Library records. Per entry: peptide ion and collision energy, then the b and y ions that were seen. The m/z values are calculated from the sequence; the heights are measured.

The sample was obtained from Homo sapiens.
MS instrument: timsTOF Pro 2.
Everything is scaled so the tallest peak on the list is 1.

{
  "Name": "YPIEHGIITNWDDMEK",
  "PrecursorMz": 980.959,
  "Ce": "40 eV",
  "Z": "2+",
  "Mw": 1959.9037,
  "peakList": {"261.123": [0.61, "b2"],"374.207": [0.77, "b3"],"503.250": [0.65, "b4"],"522.223": [0.81, "y4"],"637.250": [1.00, "y5"],"923.499": [0.40, "b8"],"937.372": [0.15, "y7"],"1024.546": [0.61, "b9"],"1038.420": [0.10, "y8"],"1138.589": [0.21, "b10"],"1324.668": [0.32, "b11"],"1439.695": [0.10, "b12"],"1554.722": [0.38, "b13"]}
}

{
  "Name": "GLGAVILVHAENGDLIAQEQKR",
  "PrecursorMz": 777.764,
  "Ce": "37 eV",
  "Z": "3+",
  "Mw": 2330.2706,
  "peakList": {"228.134": [0.21, "b3"],"299.171": [0.22, "b4"],"380.209": [0.22, "y6++"],"398.240": [0.39, "b5"],"431.272": [0.57, "y3"],"493.293": [0.17, "y8++"],"511.324": [0.28, "b6"],"550.807": [0.30, "y9++"],"560.315": [0.34, "y4"],"579.317": [0.31, "y10++"],"624.408": [0.12, "b7"],"673.857": [0.14, "b14++"],"688.374": [0.13, "y5"],"723.476": [0.22, "b8"],"730.399": [0.35, "b15++"],"736.379": [0.33, "y13++"],"759.411": [0.54, "y6"],"786.941": [0.19, "b16++"],"804.908": [0.33, "y14++"],"854.442": [0.55, "y15++"],"860.535": [0.16, "b9"],"872.495": [0.12, "y7"],"910.984": [0.60, "y16++"],"931.572": [0.11, "b10"],"951.010": [0.23, "b19++"],"967.526": [1.00, "y17++"],"1017.061": [0.19, "y18++"],"1052.579": [0.40, "y19++"],"1060.615": [0.25, "b11"],"1081.090": [0.84, "y20++"],"1100.606": [0.04, "y9"],"1157.627": [0.14, "y10"],"1174.658": [0.04, "b12"],"1231.679": [0.10, "b13"],"1346.706": [0.16, "b14"],"1400.713": [0.15, "y12"],"1459.790": [0.09, "b15"],"1608.809": [0.18, "y14"]}
}

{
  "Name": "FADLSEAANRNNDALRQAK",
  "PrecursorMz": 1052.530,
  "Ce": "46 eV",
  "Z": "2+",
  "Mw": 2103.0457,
  "peakList": {"334.140": [0.77, "b3"],"502.310": [1.00, "y4"],"686.431": [0.59, "y6"],"734.336": [0.40, "b7"],"1299.688": [0.13, "y11"],"1418.630": [0.36, "b13"]}
}

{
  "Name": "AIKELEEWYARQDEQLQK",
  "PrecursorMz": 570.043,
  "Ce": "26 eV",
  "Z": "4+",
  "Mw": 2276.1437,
  "peakList": {"275.171": [0.37, "y2"],"313.223": [0.41, "b3"],"388.255": [0.39, "y3"],"407.221": [0.62, "b7++"],"442.266": [0.31, "b4"],"500.261": [0.20, "b8++"],"555.350": [0.38, "b5"],"558.294": [0.53, "y9++"],"581.793": [0.32, "b9++"],"639.826": [1.00, "y10++"],"645.357": [0.12, "y5"],"684.393": [0.20, "b6"],"732.865": [0.48, "y11++"],"759.391": [0.32, "b12++"],"760.384": [0.36, "y6"],"797.386": [0.40, "y12++"],"813.435": [0.56, "b7"],"881.426": [0.41, "b14++"],"888.442": [0.07, "y7"],"945.455": [0.26, "b15++"],"982.971": [0.32, "y15++"],"999.515": [0.13, "b8"]}
}

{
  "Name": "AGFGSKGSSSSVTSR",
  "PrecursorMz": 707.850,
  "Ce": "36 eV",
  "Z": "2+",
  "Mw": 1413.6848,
  "peakList": {"262.151": [0.58, "y2"],"276.134": [0.68, "b3"],"363.199": [0.46, "y3"],"420.188": [0.30, "b5"],"462.267": [0.60, "y4"],"548.283": [0.30, "b6"],"549.299": [0.31, "y5"],"605.304": [0.38, "b7"],"636.331": [0.37, "y6"],"692.336": [0.22, "b8"],"723.363": [0.46, "y7"],"810.395": [0.43, "y8"],"866.400": [0.08, "b10"],"867.417": [0.80, "y9"],"953.432": [0.24, "b11"],"995.512": [1.00, "y10"],"1052.501": [0.30, "b12"],"1082.544": [0.33, "y11"],"1139.565": [0.32, "y12"],"1153.548": [0.34, "b13"],"1240.580": [0.47, "b14"],"1343.655": [0.57, "y14"]}
}

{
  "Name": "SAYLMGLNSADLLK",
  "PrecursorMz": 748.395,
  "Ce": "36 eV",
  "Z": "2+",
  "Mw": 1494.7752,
  "peakList": {"322.140": [1.00, "b3"],"373.281": [0.03, "y3"],"435.224": [0.29, "b4"],"488.308": [0.11, "y4"],"559.345": [0.15, "y5"],"566.264": [0.18, "b5"],"623.286": [0.08, "b6"],"646.377": [0.17, "y6"],"736.370": [0.15, "b7"],"760.420": [0.19, "y7"],"850.413": [0.16, "b8"],"873.504": [0.07, "y8"],"930.525": [0.50, "y9"],"1061.566": [0.43, "y10"],"1174.650": [0.11, "y11"],"1349.677": [0.11, "b13"]}
}

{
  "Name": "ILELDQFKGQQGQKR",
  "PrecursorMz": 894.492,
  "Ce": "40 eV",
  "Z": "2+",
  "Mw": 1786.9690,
  "peakList": {"356.218": [0.50, "b3"],"616.353": [0.92, "y5"],"712.388": [0.73, "b6"],"801.433": [1.00, "y7"],"859.456": [0.50, "b7"],"929.528": [0.16, "y8"],"1076.596": [0.60, "y9"],"1485.770": [0.32, "b13"],"1561.808": [0.44, "y13"]}
}

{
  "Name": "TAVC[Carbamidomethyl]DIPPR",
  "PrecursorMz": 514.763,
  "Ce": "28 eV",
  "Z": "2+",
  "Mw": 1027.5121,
  "peakList": {"272.160": [0.30, "b3"],"272.172": [0.35, "y2"],"369.224": [0.98, "y3"],"482.309": [0.31, "y4"],"547.218": [0.50, "b5"],"597.336": [1.00, "y5"],"660.302": [0.35, "b6"],"757.355": [0.51, "b7"],"757.366": [0.73, "y6"],"856.435": [0.29, "y7"],"927.472": [0.26, "y8"]}
}

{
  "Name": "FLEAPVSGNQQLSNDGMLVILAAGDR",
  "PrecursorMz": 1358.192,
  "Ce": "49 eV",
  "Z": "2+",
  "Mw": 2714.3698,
  "peakList": {"347.167": [0.97, "y3"],"461.239": [0.37, "b4"],"489.242": [0.88, "y5"],"602.326": [0.17, "y6"],"657.361": [0.52, "b6"],"715.410": [0.90, "y7"],"744.393": [1.00, "b7"],"814.478": [0.93, "y8"],"927.562": [0.92, "y9"],"1043.516": [0.45, "b10"],"1171.574": [0.60, "b11"]}
}

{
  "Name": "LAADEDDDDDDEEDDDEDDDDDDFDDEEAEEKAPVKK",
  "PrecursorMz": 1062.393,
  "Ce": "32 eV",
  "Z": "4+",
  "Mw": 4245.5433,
  "peakList": {"730.289": [0.11, "b7"],"845.316": [0.49, "b8"],"875.413": [0.45, "y15++"],"960.343": [0.09, "b9"],"990.439": [0.54, "y17++"],"1075.370": [0.20, "b10"],"1128.626": [0.35, "y10"],"1162.980": [0.69, "y20++"],"1190.397": [1.00, "b11"],"1257.668": [0.60, "y11"],"1285.015": [0.09, "y22++"],"1319.439": [0.72, "b12"],"1342.528": [0.31, "y23++"],"1400.042": [0.58, "y24++"],"1448.482": [0.35, "b13"]}
}

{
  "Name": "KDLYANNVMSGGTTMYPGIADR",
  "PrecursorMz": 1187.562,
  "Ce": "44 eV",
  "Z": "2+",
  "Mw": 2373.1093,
  "peakList": {"628.341": [1.00, "y6"],"791.405": [0.73, "y7"],"922.445": [0.50, "y8"],"1023.493": [0.36, "y9"],"1181.562": [0.78, "y11"]}
}

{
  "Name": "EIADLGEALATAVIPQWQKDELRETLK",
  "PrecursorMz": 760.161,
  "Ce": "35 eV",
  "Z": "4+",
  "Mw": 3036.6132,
  "peakList": {"429.198": [0.07, "b4"],"542.282": [0.50, "b5"],"599.304": [0.31, "b6"],"723.391": [0.45, "y11++"],"728.346": [0.16, "b7"],"759.472": [0.32, "y6"],"787.420": [0.36, "y12++"],"799.383": [0.53, "b8"],"835.947": [0.62, "y13++"],"888.515": [0.35, "y7"],"892.489": [0.38, "y14++"],"912.467": [0.23, "b9"],"942.023": [0.64, "y15++"],"977.541": [1.00, "y16++"],"983.504": [0.40, "b10"],"1003.542": [0.25, "y8"],"1028.065": [0.53, "y17++"],"1063.584": [0.37, "y18++"],"1084.552": [0.51, "b11"],"1120.126": [0.38, "y19++"],"1131.637": [0.24, "y9"],"1155.589": [0.26, "b12"],"1155.644": [0.24, "y20++"],"1254.658": [0.14, "b13"],"1259.695": [0.21, "y10"],"1445.775": [0.08, "y11"]}
}

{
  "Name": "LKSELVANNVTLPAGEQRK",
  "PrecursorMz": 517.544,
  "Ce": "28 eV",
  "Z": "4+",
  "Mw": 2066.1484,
  "peakList": {"242.186": [0.22, "b2"],"393.217": [0.62, "y7++"],"431.272": [0.06, "y3"],"449.759": [0.13, "y8++"],"458.261": [0.20, "b4"],"485.272": [0.16, "b9++"],"500.283": [0.18, "y9++"],"534.806": [0.16, "b10++"],"549.817": [0.23, "y10++"],"560.315": [0.11, "y4"],"571.345": [0.24, "b5"],"606.838": [0.25, "y11++"],"617.337": [0.24, "y5"],"663.860": [0.13, "y12++"],"670.413": [0.14, "b6"],"688.374": [0.34, "y6"],"699.378": [0.20, "y13++"],"741.451": [0.15, "b7"],"785.426": [1.00, "y7"],"855.493": [0.17, "b8"],"898.510": [0.20, "y8"],"969.536": [0.19, "b9"],"999.558": [0.03, "y9"]}
}

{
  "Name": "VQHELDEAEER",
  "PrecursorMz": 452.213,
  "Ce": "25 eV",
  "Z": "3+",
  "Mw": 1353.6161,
  "peakList": {"247.622": [0.82, "b4++"],"304.162": [0.36, "y2"],"304.164": [0.28, "b5++"],"361.677": [0.47, "b6++"],"365.193": [0.28, "b3"],"374.659": [0.43, "y6++"],"426.198": [0.46, "b7++"],"433.204": [1.00, "y3"],"494.236": [0.59, "b4"],"504.241": [0.91, "y4"],"526.238": [0.16, "b9++"],"564.252": [0.38, "y9++"],"607.320": [0.57, "b5"],"628.281": [0.49, "y10++"],"633.284": [0.64, "y5"],"722.347": [0.90, "b6"],"748.311": [0.64, "y6"],"851.389": [0.44, "b7"],"861.395": [0.25, "y7"],"922.427": [0.06, "b8"],"990.437": [0.13, "y8"]}
}